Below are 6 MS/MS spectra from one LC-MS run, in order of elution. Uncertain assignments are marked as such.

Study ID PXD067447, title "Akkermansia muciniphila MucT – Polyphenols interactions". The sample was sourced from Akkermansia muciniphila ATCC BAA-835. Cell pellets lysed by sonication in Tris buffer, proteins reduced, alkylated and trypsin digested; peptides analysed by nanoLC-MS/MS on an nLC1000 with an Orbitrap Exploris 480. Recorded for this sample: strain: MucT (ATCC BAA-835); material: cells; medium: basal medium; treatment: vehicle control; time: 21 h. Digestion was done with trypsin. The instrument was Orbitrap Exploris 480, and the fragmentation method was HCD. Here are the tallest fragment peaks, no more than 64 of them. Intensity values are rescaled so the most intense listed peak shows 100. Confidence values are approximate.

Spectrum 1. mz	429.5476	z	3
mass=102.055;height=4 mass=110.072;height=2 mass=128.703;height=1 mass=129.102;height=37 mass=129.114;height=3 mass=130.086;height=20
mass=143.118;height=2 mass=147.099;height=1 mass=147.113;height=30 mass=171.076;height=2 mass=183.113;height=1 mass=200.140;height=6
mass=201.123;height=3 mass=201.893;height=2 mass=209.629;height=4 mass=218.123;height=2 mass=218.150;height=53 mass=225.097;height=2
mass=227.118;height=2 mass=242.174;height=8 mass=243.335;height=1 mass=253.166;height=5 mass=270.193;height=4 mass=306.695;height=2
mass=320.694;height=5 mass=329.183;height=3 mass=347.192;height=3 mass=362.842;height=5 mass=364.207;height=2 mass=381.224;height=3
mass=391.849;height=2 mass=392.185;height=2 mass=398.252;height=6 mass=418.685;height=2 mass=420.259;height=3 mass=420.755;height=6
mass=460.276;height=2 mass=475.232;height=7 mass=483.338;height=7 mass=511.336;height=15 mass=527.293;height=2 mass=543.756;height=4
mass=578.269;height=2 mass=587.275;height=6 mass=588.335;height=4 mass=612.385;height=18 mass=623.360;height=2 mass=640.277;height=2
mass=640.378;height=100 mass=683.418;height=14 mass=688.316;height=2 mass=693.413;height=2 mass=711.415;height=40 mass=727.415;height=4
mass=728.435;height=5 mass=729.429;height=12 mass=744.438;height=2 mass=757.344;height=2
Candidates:
1. ISHLEC[Propionamide]DSRR - 0.35
Precursor neutral mass: 1285.621 Da
Explained peaks:
mass=102.055;height=4 [E immonium] mass=110.072;height=2 [H immonium] mass=128.703;height=1 [n/a] mass=129.102;height=37 [n/a] mass=129.114;height=3 [R immonium] mass=130.086;height=20 [n/a]
mass=143.118;height=2 [n/a] mass=147.099;height=1 [n/a] mass=147.113;height=30 [n/a] mass=171.076;height=2 [n/a] mass=183.113;height=1 [b2-H2O] mass=200.140;height=6 [n/a]
mass=201.123;height=3 [b2] mass=201.893;height=2 [n/a] mass=209.629;height=4 [y3++] mass=218.123;height=2 [n/a] mass=218.150;height=53 [n/a] mass=225.097;height=2 [n/a]
mass=227.118;height=2 [n/a] mass=242.174;height=8 [n/a] mass=243.335;height=1 [n/a] mass=253.166;height=5 [n/a] mass=270.193;height=4 [n/a] mass=306.695;height=2 [n/a]
mass=320.694;height=5 [n/a] mass=329.183;height=3 [n/a] mass=347.192;height=3 [n/a] mass=362.842;height=5 [y8+++] mass=364.207;height=2 [n/a] mass=381.224;height=3 [n/a]
mass=391.849;height=2 [y9+++] mass=392.185;height=2 [y9+++ 13C] mass=398.252;height=6 [n/a] mass=418.685;height=2 [y6++] mass=420.259;height=3 [n/a] mass=420.755;height=6 [n/a]
mass=460.276;height=2 [n/a] mass=475.232;height=7 [y7++] mass=483.338;height=7 [n/a] mass=511.336;height=15 [n/a] mass=527.293;height=2 [n/a] mass=543.756;height=4 [y8++]
mass=578.269;height=2 [y9-H2O++] mass=587.275;height=6 [y9++] mass=588.335;height=4 [n/a] mass=612.385;height=18 [n/a] mass=623.360;height=2 [n/a] mass=640.277;height=2 [n/a]
mass=640.378;height=100 [n/a] mass=683.418;height=14 [n/a] mass=688.316;height=2 [n/a] mass=693.413;height=2 [n/a] mass=711.415;height=40 [n/a] mass=727.415;height=4 [n/a]
mass=728.435;height=5 [n/a] mass=729.429;height=12 [n/a] mass=744.438;height=2 [n/a] mass=757.344;height=2 [n/a]

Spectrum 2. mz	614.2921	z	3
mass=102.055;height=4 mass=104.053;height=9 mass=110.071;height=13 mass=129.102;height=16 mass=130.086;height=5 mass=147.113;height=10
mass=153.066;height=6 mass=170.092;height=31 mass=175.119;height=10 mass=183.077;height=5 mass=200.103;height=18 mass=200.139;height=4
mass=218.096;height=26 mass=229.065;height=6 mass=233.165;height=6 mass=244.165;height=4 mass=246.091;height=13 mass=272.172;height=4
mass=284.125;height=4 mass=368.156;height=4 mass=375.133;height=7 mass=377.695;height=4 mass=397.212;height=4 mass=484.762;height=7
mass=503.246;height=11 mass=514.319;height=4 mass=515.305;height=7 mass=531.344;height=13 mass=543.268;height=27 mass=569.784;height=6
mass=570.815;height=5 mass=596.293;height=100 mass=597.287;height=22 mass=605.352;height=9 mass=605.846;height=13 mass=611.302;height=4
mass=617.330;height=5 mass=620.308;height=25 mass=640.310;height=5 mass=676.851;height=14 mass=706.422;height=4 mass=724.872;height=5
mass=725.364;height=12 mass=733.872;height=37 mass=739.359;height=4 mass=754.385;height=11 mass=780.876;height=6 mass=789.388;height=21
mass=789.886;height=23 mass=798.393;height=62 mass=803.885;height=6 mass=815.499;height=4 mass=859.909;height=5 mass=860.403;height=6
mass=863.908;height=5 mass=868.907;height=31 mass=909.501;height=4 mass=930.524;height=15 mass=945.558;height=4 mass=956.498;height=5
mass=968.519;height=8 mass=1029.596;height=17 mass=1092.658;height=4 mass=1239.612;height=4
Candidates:
1. NMENLTNDRLHTN[Ammonia-loss]GTK - 0.70
Precursor neutral mass: 1839.854 Da
Explained peaks:
mass=102.055;height=4 [E immonium] mass=104.053;height=9 [M immonium] mass=110.071;height=13 [H immonium] mass=129.102;height=16 [y1-H2O] mass=130.086;height=5 [y1-NH3] mass=147.113;height=10 [y1]
mass=153.066;height=6 [n/a] mass=170.092;height=31 [n/a] mass=175.119;height=10 [n/a] mass=183.077;height=5 [n/a] mass=200.103;height=18 [n/a] mass=200.139;height=4 [n/a]
mass=218.096;height=26 [a2] mass=229.065;height=6 [b2-NH3] mass=233.165;height=6 [n/a] mass=244.165;height=4 [n/a] mass=246.091;height=13 [b2] mass=272.172;height=4 [n/a]
mass=284.125;height=4 [n/a] mass=368.156;height=4 [n/a] mass=375.133;height=7 [b3] mass=377.695;height=4 [n/a] mass=397.212;height=4 [n/a] mass=484.762;height=7 [n/a]
mass=503.246;height=11 [y5] mass=514.319;height=4 [n/a] mass=515.305;height=7 [n/a] mass=531.344;height=13 [n/a] mass=543.268;height=27 [n/a] mass=569.784;height=6 [y10++]
mass=570.815;height=5 [n/a] mass=596.293;height=100 [n/a] mass=597.287;height=22 [n/a] mass=605.352;height=9 [n/a] mass=605.846;height=13 [n/a] mass=611.302;height=4 [y11-H2O++]
mass=617.330;height=5 [n/a] mass=620.308;height=25 [y11++] mass=640.310;height=5 [y6] mass=676.851;height=14 [y12++] mass=706.422;height=4 [n/a] mass=724.872;height=5 [y13-H2O++]
mass=725.364;height=12 [y13-NH3++] mass=733.872;height=37 [y13++] mass=739.359;height=4 [n/a] mass=754.385;height=11 [n/a] mass=780.876;height=6 [n/a] mass=789.388;height=21 [y14-H2O++]
mass=789.886;height=23 [y14-NH3++] mass=798.393;height=62 [y14++] mass=803.885;height=6 [n/a] mass=815.499;height=4 [n/a] mass=859.909;height=5 [n/a] mass=860.403;height=6 [n/a]
mass=863.908;height=5 [y15++] mass=868.907;height=31 [n/a] mass=909.501;height=4 [n/a] mass=930.524;height=15 [n/a] mass=945.558;height=4 [n/a] mass=956.498;height=5 [n/a]
mass=968.519;height=8 [n/a] mass=1029.596;height=17 [n/a] mass=1092.658;height=4 [n/a] mass=1239.612;height=4 [y11]

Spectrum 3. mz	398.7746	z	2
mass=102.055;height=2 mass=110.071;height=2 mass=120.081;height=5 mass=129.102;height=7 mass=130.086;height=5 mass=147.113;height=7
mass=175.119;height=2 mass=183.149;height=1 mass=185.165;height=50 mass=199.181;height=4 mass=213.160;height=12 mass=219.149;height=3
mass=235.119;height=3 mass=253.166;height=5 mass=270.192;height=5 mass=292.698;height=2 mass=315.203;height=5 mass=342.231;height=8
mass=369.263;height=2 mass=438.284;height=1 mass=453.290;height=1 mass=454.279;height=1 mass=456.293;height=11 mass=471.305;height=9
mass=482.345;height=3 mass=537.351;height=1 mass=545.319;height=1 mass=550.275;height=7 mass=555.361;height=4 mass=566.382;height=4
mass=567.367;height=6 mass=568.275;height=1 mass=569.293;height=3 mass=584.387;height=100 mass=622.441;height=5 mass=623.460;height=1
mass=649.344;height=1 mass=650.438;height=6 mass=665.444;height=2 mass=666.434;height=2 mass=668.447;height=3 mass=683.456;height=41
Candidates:
1. LVIRPAK - 0.98
Monoisotopic mass: 795.5331 Da
Intensity explained: 80%
Bonds covered: 5 of 6
From protein: Large ribosomal subunit protein uL3 (rplC, B2UMU0)
Precursor neutral mass: 795.535 Da
Specificity: one end was not made by the enzyme
Explained peaks:
mass=102.055;height=2 [n/a] mass=110.071;height=2 [n/a] mass=120.081;height=5 [n/a] mass=129.102;height=7 [y1-H2O] mass=130.086;height=5 [y1-NH3] mass=147.113;height=7 [y1]
mass=175.119;height=2 [n/a] mass=183.149;height=1 [n/a] mass=185.165;height=50 [a2] mass=199.181;height=4 [n/a] mass=213.160;height=12 [b2] mass=219.149;height=3 [n/a]
mass=235.119;height=3 [n/a] mass=253.166;height=5 [n/a] mass=270.192;height=5 [int. IR] mass=292.698;height=2 [y5++] mass=315.203;height=5 [y3] mass=342.231;height=8 [y6++]
mass=369.263;height=2 [int. VIR] mass=438.284;height=1 [int. IRPA] mass=453.290;height=1 [y4-H2O] mass=454.279;height=1 [y4-NH3] mass=456.293;height=11 [n/a] mass=471.305;height=9 [y4]
mass=482.345;height=3 [b4] mass=537.351;height=1 [n/a] mass=545.319;height=1 [n/a] mass=550.275;height=7 [n/a] mass=555.361;height=4 [n/a] mass=566.382;height=4 [n/a]
mass=567.367;height=6 [y5-NH3] mass=568.275;height=1 [n/a] mass=569.293;height=3 [n/a] mass=584.387;height=100 [y5] mass=622.441;height=5 [a6] mass=623.460;height=1 [n/a]
mass=649.344;height=1 [n/a] mass=650.438;height=6 [b6] mass=665.444;height=2 [n/a] mass=666.434;height=2 [y6-NH3] mass=668.447;height=3 [n/a] mass=683.456;height=41 [y6]

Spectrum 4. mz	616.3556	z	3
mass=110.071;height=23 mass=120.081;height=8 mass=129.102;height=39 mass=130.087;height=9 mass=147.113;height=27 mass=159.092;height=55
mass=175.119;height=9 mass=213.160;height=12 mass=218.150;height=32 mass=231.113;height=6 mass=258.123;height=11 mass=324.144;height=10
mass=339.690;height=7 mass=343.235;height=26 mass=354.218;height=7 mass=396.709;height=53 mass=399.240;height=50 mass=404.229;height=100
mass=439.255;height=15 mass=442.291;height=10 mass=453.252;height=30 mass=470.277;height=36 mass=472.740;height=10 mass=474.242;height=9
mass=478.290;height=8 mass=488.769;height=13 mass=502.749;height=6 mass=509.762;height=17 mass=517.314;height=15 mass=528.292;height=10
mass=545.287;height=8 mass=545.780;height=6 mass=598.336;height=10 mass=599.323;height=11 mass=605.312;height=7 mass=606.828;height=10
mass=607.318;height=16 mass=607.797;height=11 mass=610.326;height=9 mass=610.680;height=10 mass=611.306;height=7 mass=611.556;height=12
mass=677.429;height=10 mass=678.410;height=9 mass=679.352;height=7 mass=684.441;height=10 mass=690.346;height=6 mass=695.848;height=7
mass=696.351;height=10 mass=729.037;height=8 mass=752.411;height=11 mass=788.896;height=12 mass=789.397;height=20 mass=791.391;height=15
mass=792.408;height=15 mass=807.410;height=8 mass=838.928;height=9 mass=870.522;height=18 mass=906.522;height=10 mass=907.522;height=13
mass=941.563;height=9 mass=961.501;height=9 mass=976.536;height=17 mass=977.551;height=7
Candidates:
1. ARIHAENLAWNKVPVK selected as M+1 - 0.99
Monoisotopic mass: 1845.0373 Da
Intensity explained: 37%
Bonds covered: 8 of 15
From protein: Uncharacterized protein (Amuc_1828, B2UN35)
Precursor neutral mass: 1846.045 Da (M+1 peak)
Explained peaks:
mass=110.071;height=23 [H immonium] mass=120.081;height=8 [n/a] mass=129.102;height=39 [y1-H2O] mass=130.087;height=9 [y1-NH3] mass=147.113;height=27 [y1] mass=159.092;height=55 [W immonium]
mass=175.119;height=9 [n/a] mass=213.160;height=12 [n/a] mass=218.150;height=32 [n/a] mass=231.113;height=6 [n/a] mass=258.123;height=11 [n/a] mass=324.144;height=10 [n/a]
mass=339.690;height=7 [b6++] mass=343.235;height=26 [y3] mass=354.218;height=7 [n/a] mass=396.709;height=53 [b7++] mass=399.240;height=50 [n/a] mass=404.229;height=100 [n/a]
mass=439.255;height=15 [n/a] mass=442.291;height=10 [n/a] mass=453.252;height=30 [b8++] mass=470.277;height=36 [n/a] mass=472.740;height=10 [n/a] mass=474.242;height=9 [n/a]
mass=478.290;height=8 [b4] mass=488.769;height=13 [b9++] mass=502.749;height=6 [n/a] mass=509.762;height=17 [n/a] mass=517.314;height=15 [n/a] mass=528.292;height=10 [int. WNKV]
mass=545.287;height=8 [n/a] mass=545.780;height=6 [n/a] mass=598.336;height=10 [n/a] mass=599.323;height=11 [n/a] mass=605.312;height=7 [n/a] mass=606.828;height=10 [n/a]
mass=607.318;height=16 [n/a] mass=607.797;height=11 [n/a] mass=610.326;height=9 [n/a] mass=610.680;height=10 [n/a] mass=611.306;height=7 [n/a] mass=611.556;height=12 [n/a]
mass=677.429;height=10 [n/a] mass=678.410;height=9 [n/a] mass=679.352;height=7 [n/a] mass=684.441;height=10 [y6] mass=690.346;height=6 [n/a] mass=695.848;height=7 [n/a]
mass=696.351;height=10 [n/a] mass=729.037;height=8 [n/a] mass=752.411;height=11 [b13++] mass=788.896;height=12 [n/a] mass=789.397;height=20 [n/a] mass=791.391;height=15 [n/a]
mass=792.408;height=15 [b7] mass=807.410;height=8 [n/a] mass=838.928;height=9 [n/a] mass=870.522;height=18 [y7] mass=906.522;height=10 [n/a] mass=907.522;height=13 [n/a]
mass=941.563;height=9 [y8] mass=961.501;height=9 [n/a] mass=976.536;height=17 [b9] mass=977.551;height=7 [n/a]

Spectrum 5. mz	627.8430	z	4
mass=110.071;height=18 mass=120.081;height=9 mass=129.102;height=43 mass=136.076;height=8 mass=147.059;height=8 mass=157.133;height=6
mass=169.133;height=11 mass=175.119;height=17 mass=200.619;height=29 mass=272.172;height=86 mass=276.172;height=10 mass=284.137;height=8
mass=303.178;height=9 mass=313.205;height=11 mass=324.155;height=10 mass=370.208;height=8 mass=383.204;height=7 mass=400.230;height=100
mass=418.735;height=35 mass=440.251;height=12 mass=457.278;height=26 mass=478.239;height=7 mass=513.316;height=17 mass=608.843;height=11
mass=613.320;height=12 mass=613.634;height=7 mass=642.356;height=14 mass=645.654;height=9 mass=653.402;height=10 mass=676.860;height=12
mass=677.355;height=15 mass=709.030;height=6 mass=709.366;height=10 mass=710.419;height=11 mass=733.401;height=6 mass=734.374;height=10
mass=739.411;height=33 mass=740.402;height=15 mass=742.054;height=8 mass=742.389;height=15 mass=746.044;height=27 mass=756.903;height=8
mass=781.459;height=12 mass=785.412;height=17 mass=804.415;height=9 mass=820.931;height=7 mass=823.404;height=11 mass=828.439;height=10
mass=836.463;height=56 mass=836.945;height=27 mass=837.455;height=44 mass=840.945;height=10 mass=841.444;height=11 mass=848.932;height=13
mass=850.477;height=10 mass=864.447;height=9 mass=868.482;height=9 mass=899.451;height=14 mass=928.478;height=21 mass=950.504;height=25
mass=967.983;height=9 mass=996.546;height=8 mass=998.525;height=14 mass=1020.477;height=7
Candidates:
1. KLSQPVGASAGC[Propionamide]IFKNPPEIPAGR - 0.70
Precursor neutral mass: 2507.343 Da
Explained peaks:
mass=110.071;height=18 [n/a] mass=120.081;height=9 [F immonium] mass=129.102;height=43 [n/a] mass=136.076;height=8 [n/a] mass=147.059;height=8 [n/a] mass=157.133;height=6 [n/a]
mass=169.133;height=11 [n/a] mass=175.119;height=17 [y1] mass=200.619;height=29 [y4++] mass=272.172;height=86 [n/a] mass=276.172;height=10 [int. FK] mass=284.137;height=8 [n/a]
mass=303.178;height=9 [y3] mass=313.205;height=11 [n/a] mass=324.155;height=10 [int. PPE] mass=370.208;height=8 [y7++] mass=383.204;height=7 [y4-NH3] mass=400.230;height=100 [y4]
mass=418.735;height=35 [y8++] mass=440.251;height=12 [b4-NH3] mass=457.278;height=26 [b4] mass=478.239;height=7 [n/a] mass=513.316;height=17 [y5] mass=608.843;height=11 [n/a]
mass=613.320;height=12 [n/a] mass=613.634;height=7 [n/a] mass=642.356;height=14 [y6] mass=645.654;height=9 [n/a] mass=653.402;height=10 [b6] mass=676.860;height=12 [n/a]
mass=677.355;height=15 [n/a] mass=709.030;height=6 [n/a] mass=709.366;height=10 [n/a] mass=710.419;height=11 [b7] mass=733.401;height=6 [n/a] mass=734.374;height=10 [n/a]
mass=739.411;height=33 [y7] mass=740.402;height=15 [n/a] mass=742.054;height=8 [n/a] mass=742.389;height=15 [n/a] mass=746.044;height=27 [n/a] mass=756.903;height=8 [y13++]
mass=781.459;height=12 [b8] mass=785.412;height=17 [y14++] mass=804.415;height=9 [n/a] mass=820.931;height=7 [y15++] mass=823.404;height=11 [n/a] mass=828.439;height=10 [b16-NH3++]
mass=836.463;height=56 [y8] mass=836.945;height=27 [b16++] mass=837.455;height=44 [n/a] mass=840.945;height=10 [n/a] mass=841.444;height=11 [n/a] mass=848.932;height=13 [n/a]
mass=850.477;height=10 [b9-H2O] mass=864.447;height=9 [y16++] mass=868.482;height=9 [b9] mass=899.451;height=14 [n/a] mass=928.478;height=21 [y18++] mass=950.504;height=25 [y9]
mass=967.983;height=9 [n/a] mass=996.546;height=8 [b11] mass=998.525;height=14 [b19++] mass=1020.477;height=7 [n/a]

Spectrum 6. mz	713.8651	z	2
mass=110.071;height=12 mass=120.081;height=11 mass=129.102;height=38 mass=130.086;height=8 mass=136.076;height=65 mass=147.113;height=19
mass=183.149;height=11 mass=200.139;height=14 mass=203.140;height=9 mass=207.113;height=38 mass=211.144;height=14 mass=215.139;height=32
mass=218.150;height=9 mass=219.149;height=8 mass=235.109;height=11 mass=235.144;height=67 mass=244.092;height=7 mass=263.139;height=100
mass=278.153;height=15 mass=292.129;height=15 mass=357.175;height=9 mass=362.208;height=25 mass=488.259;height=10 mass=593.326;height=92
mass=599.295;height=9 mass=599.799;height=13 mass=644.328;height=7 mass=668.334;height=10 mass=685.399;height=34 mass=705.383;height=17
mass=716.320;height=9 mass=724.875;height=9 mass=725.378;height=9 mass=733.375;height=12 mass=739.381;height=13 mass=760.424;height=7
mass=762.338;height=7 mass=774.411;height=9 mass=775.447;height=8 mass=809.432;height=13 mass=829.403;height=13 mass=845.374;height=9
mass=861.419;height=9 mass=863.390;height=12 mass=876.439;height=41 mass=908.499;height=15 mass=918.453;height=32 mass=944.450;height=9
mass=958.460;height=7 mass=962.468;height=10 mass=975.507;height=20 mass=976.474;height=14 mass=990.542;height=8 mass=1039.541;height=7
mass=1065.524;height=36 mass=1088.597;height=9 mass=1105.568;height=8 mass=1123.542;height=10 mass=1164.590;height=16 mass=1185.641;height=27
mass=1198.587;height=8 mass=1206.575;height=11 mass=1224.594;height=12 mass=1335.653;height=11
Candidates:
1. VYVFGQGDKETLA - 0.99
Monoisotopic mass: 1425.7140 Da
Intensity explained: 34%
Bonds covered: 6 of 12
From protein: Uncharacterized protein (Amuc_0533, B2UP01)
Precursor neutral mass: 1425.716 Da
Specificity: one end was not made by the enzyme
Explained peaks:
mass=110.071;height=12 [n/a] mass=120.081;height=11 [F immonium] mass=129.102;height=38 [n/a] mass=130.086;height=8 [n/a] mass=136.076;height=65 [Y immonium] mass=147.113;height=19 [n/a]
mass=183.149;height=11 [n/a] mass=200.139;height=14 [n/a] mass=203.140;height=9 [y2] mass=207.113;height=38 [n/a] mass=211.144;height=14 [n/a] mass=215.139;height=32 [n/a]
mass=218.150;height=9 [n/a] mass=219.149;height=8 [n/a] mass=235.109;height=11 [n/a] mass=235.144;height=67 [a2] mass=244.092;height=7 [n/a] mass=263.139;height=100 [b2]
mass=278.153;height=15 [n/a] mass=292.129;height=15 [n/a] mass=357.175;height=9 [n/a] mass=362.208;height=25 [b3] mass=488.259;height=10 [n/a] mass=593.326;height=92 [n/a]
mass=599.295;height=9 [n/a] mass=599.799;height=13 [n/a] mass=644.328;height=7 [n/a] mass=668.334;height=10 [n/a] mass=685.399;height=34 [n/a] mass=705.383;height=17 [n/a]
mass=716.320;height=9 [n/a] mass=724.875;height=9 [n/a] mass=725.378;height=9 [n/a] mass=733.375;height=12 [y7] mass=739.381;height=13 [n/a] mass=760.424;height=7 [n/a]
mass=762.338;height=7 [n/a] mass=774.411;height=9 [n/a] mass=775.447;height=8 [n/a] mass=809.432;height=13 [n/a] mass=829.403;height=13 [n/a] mass=845.374;height=9 [n/a]
mass=861.419;height=9 [n/a] mass=863.390;height=12 [n/a] mass=876.439;height=41 [n/a] mass=908.499;height=15 [n/a] mass=918.453;height=32 [y9] mass=944.450;height=9 [n/a]
mass=958.460;height=7 [n/a] mass=962.468;height=10 [n/a] mass=975.507;height=20 [n/a] mass=976.474;height=14 [n/a] mass=990.542;height=8 [n/a] mass=1039.541;height=7 [n/a]
mass=1065.524;height=36 [y10] mass=1088.597;height=9 [n/a] mass=1105.568;height=8 [n/a] mass=1123.542;height=10 [b10] mass=1164.590;height=16 [y11] mass=1185.641;height=27 [n/a]
mass=1198.587;height=8 [n/a] mass=1206.575;height=11 [b11-H2O] mass=1224.594;height=12 [b11] mass=1335.653;height=11 [n/a]